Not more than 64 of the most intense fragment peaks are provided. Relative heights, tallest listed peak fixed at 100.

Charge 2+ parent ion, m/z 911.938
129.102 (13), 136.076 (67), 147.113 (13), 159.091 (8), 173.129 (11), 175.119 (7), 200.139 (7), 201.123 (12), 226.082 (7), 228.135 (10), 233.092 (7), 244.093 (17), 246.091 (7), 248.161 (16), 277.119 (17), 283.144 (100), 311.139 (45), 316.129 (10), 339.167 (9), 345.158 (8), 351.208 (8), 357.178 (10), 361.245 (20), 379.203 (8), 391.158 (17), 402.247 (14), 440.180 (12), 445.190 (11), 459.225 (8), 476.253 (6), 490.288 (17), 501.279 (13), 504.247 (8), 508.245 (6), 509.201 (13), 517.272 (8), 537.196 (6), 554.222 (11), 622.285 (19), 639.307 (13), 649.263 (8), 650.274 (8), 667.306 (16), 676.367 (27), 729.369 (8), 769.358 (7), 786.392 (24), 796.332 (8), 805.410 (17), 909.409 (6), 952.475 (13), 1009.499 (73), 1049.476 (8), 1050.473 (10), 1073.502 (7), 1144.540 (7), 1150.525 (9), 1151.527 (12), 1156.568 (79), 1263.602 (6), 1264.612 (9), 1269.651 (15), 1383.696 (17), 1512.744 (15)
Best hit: YFENLFGFEWELTK
Assignment confidence: almost certain, 99%
Elemental formula: C90H119N17O24; Cleavages seen: 12 of 13; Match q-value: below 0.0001; Measured neutral mass: 1821.861 Da
Interpreted peaks: 129.10 [y1-H2O], 136.08 [imm(Y)], 147.11 [y1], 159.09 [imm(W)], 200.14 [internal NL-CO], 226.08 [internal EN-H2O], 228.14 [internal NL], 244.09 [internal EN], 248.16 [y2], 277.12 [internal FE], 283.14 [a2], 311.14 [b2], 316.13 [internal EW], 339.17 [internal ENL-H2O], 357.18 [internal ENL], 361.25 [y3], 440.18 [b3], 490.29 [y4], 504.25 [internal FENL], 537.20 [b4-NH3], 554.22 [b4], 667.31 [b5], 676.37 [y5], 805.41 [y6], 952.48 [y7], 1009.50 [y8], 1156.57 [y9], 1269.65 [y10], 1383.70 [y11], 1512.74 [y12]

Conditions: The biological material was derived from Maribacter sp. MAR_2009_72. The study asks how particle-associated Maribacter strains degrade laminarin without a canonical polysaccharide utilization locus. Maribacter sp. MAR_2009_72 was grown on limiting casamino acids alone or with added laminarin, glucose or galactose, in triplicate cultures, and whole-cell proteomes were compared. The sample: strain: MAR_2009_72 (DSM 29384); material: cells; medium: HaHa_100V with 0.3 g/L casamino acids; treatment: galactose; dose: 2 g/L; time: harvest at OD600 0.25. Protease used: trypsin. Data were collected with HCD fragmentation on Q Exactive HF.